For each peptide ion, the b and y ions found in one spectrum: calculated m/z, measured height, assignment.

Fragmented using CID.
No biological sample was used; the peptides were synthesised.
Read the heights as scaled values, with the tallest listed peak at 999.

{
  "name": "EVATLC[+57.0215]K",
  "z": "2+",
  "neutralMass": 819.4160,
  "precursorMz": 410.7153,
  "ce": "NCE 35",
  "mz": [147.113, 229.118, 261.141, 296.660, 300.155, 307.143, 346.194, 401.203, 420.228, 514.287, 521.275, 592.312, 674.318, 691.381],
  "intensity": [115, 70, 66, 114, 41, 112, 64, 999, 526, 187, 257, 384, 47, 56],
  "ion": ["y1", "b2", "y4++", "y5++", "b3", "y2", "y6++", "b4", "y3", "b5", "y4", "y5", "b6", "y6"]
}

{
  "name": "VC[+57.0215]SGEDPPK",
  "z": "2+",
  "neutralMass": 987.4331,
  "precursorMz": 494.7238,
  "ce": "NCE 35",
  "mz": [147.113, 244.166, 260.106, 293.148, 341.218, 347.138, 365.174, 404.160, 445.190, 456.245, 533.202, 585.288, 642.309, 648.229, 729.341, 745.282, 842.335, 889.372],
  "intensity": [12, 36, 101, 2, 999, 25, 7, 11, 91, 27, 16, 13, 60, 722, 430, 7, 10, 18],
  "ion": ["y1", "y2", "b2", "y5++", "y3", "b3", "y7++", "b4", "y8++", "y4", "b5", "y5", "y6", "b6", "y7", "b7", "b8", "y8"]
}

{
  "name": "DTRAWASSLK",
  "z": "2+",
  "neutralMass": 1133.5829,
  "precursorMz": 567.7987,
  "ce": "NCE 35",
  "mz": [217.082, 253.153, 260.197, 346.192, 347.229, 351.172, 373.183, 394.688, 434.261, 438.204, 444.220, 459.761, 494.746, 505.298, 510.285, 630.299, 691.377, 701.337, 762.414, 788.369, 875.401, 918.516, 988.485],
  "intensity": [1, 2, 12, 1, 9, 2, 8, 1, 12, 3, 5, 13, 4, 13, 999, 9, 9, 20, 15, 13, 33, 1, 68],
  "ion": ["b2", "y5++", "y2", "y6++", "y3", "b6++", "b3", "b7++", "y4", "b8++", "b4", "y8++", "b9++", "y5", "y9++", "b5", "y6", "b6", "y7", "b7", "b8", "y8", "b9"]
}

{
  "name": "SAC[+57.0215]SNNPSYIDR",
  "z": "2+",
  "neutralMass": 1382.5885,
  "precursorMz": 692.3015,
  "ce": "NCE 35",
  "mz": [290.146, 319.107, 375.693, 403.230, 406.139, 489.736, 520.182, 533.252, 566.293, 613.267, 634.225, 653.325, 731.278, 750.378, 818.310, 864.421, 978.464, 981.373, 1065.496, 1094.457, 1209.484, 1225.527],
  "intensity": [183, 56, 2, 356, 30, 11, 52, 2, 164, 730, 247, 88, 25, 999, 47, 289, 178, 108, 261, 124, 69, 23],
  "ion": ["y2", "b3", "y6++", "y3", "b4", "y8++", "b5", "y9++", "y4", "y10++", "b6", "y5", "b7", "y6", "b8", "y7", "y8", "b9", "y9", "b10", "b11", "y10"]
}

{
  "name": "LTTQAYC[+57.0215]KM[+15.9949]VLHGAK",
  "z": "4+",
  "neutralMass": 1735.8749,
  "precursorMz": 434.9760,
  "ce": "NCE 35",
  "mz": [147.113, 206.619, 215.139, 218.150, 257.811, 263.161, 275.171, 312.695, 316.187, 353.853, 386.213, 408.207, 412.230, 431.886, 444.245, 450.260, 474.572, 483.739, 507.251, 508.255, 515.282, 525.314, 530.276, 530.930, 541.938, 557.257, 611.807, 624.383, 647.326, 678.346, 711.355, 731.863, 761.879, 771.418, 812.403, 838.376],
  "intensity": [4, 11, 68, 1, 1, 1, 8, 2, 3, 4, 9, 17, 15, 1, 1, 6, 30, 3, 2, 999, 13, 23, 71, 30, 401, 1, 22, 2, 97, 1, 27, 1, 1, 2, 1, 1],
  "ion": ["y1", "y4++", "b2", "y2", "y7+++", "y5++", "y3", "y6++", "b3", "y9+++", "y7++", "y10+++", "y4", "y11+++", "b4", "y8++", "y12+++", "b8++", "b13+++", "y13+++", "b5", "y5", "y9++", "b14+++", "y14+++", "b9++", "y10++", "y6", "y11++", "b6", "y12++", "b12++", "y13++", "y7", "y14++", "b7"]
}